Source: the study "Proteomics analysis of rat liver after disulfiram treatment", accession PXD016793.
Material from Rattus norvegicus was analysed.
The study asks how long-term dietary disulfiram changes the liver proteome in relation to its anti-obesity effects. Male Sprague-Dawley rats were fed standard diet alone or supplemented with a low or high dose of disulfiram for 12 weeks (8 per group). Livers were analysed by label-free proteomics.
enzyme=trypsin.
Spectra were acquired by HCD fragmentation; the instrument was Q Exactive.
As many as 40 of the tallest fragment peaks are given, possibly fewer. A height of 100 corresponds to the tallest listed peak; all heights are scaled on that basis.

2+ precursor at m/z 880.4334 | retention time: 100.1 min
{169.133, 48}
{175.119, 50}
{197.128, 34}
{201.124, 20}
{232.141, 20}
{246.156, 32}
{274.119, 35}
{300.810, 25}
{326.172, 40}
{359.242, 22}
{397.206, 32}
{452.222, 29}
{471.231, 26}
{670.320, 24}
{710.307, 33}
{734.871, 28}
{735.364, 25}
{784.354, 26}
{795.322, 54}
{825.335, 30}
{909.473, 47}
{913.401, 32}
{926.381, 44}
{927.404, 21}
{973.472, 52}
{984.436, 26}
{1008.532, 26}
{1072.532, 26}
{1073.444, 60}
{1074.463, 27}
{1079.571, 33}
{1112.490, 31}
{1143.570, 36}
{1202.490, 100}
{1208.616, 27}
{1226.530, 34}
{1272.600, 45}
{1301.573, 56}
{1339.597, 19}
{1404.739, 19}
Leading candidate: GSFPVEAVMM[Oxidation]QHAIAR
Estimated confidence: 0.65
Alternative assignments: GSFPVEAVM[Oxidation]MQHAIAR (confidence 0.35)
From protein: Pyruvate kinase PKLR (Pklr, P12928); Residues: 411-426; Taxon: Rattus norvegicus
Ions assigned for the first candidate:
y1	175.119
y2	246.156
b3-H2O	274.119
int. PVE	326.172
y3	359.242
int. PVEA	397.206
b7-H2O	670.320
y13++	734.871
y8-CH4SO	909.473
y8	973.472
y9-CH4SO	1008.532
y9	1072.532
y10-CH4SO	1079.571
y10	1143.570
y11-CH4SO	1208.616
y11	1272.600
y13-CH4SO	1404.739